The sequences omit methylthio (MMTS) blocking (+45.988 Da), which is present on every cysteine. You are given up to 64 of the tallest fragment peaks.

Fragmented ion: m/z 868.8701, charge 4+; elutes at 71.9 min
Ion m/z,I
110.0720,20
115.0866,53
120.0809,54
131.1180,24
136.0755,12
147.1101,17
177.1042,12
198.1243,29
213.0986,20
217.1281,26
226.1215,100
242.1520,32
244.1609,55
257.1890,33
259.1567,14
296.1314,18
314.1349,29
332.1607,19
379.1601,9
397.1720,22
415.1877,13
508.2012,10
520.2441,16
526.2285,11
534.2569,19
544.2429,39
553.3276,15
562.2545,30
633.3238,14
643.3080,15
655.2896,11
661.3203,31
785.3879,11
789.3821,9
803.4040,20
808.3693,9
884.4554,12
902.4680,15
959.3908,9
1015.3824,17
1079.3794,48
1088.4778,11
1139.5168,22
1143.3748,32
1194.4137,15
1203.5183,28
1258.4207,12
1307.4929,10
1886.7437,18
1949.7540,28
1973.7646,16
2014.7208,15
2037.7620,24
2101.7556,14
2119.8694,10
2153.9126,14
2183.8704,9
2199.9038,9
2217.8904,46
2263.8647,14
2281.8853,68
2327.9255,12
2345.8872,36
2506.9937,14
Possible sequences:
1. IQPDTTFVPQPFSPDM[+15.9949]FHLDPDM[+31.9898]CDMEPK | doubtful, 20%
2. IQPDTTFVPQPFSPDM[+15.9949]FHLDPDMCDM[+31.9898]EPK | doubtful, 15%
The peaks do not settle the modification site.
Precursor neutral mass: 3471.451 Da
Peak assignments (first sequence):
* 110.0720 = immonium H
* 120.0809 = immonium F
* 147.1101 = y1
* 242.1520 = b2
* 244.1609 = y2
* 314.1349 = internal-PDT
* 332.1607 = internal-PFS
* 661.3203 = internal-PDTTFV
* 785.3879 = b7-H2O
* 803.4040 = b7
* 884.4554 = b8-H2O
* 902.4680 = b8
* 1143.3748 = y9
* 1258.4207 = y10
* 2014.7208 = y16
* 2037.7620 = y17-CH4SO
* 2101.7556 = y17
* 2281.8853 = y19-CH4SO
* 2345.8872 = y19
* 2506.9937 = y21-CH4SO

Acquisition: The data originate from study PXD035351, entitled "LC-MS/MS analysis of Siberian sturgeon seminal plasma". Material from Acipenser baerii was analysed. Experimental condition: material: seminal plasma; treatment: LH-RH injection. The protein sample was treated with trypsin for digestion. The instrument used was Orbitrap Exploris 480.